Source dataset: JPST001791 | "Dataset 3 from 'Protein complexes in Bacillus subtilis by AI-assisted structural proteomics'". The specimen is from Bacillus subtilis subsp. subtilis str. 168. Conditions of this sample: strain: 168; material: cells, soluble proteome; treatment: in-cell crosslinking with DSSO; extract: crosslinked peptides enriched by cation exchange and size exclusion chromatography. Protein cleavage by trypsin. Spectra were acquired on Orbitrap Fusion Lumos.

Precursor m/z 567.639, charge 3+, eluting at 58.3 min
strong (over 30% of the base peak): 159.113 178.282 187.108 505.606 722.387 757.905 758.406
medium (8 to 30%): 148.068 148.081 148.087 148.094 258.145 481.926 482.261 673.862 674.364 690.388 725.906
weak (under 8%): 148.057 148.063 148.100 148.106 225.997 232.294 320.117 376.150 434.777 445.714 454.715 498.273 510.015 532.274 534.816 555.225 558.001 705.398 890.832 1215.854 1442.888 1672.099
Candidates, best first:
1) SVAPYDLHILALNM[+15.9949]K, probability 90%
Chemical formula: C77H125N19O22S
Calculated mass: 1699.8967 Da
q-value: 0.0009
Protein: Proline--tRNA ligase (proS, O31755)
Residues: 467-481
Protein's organism: Bacillus subtilis
Order taken from the database: S1-V2, Y5-D6, L7-I9, L10-K15
Fragment matches:
m/z 705.398: y6
m/z 534.816: y9++
m/z 673.862: y11++
m/z 722.387: y12++
m/z 481.926: y12+++
m/z 757.905: y13++
m/z 505.606: y13+++
m/z 187.108: b2
m/z 258.145: b3
m/z 690.388: y12-CH4SO++
m/z 725.906: y13-CH4SO++
m/z 159.113: a2
m/z 376.150: int PYD
m/z 482.261: y12+++ M+1
m/z 674.364: y11++ M+1
m/z 758.406: y13++ M+1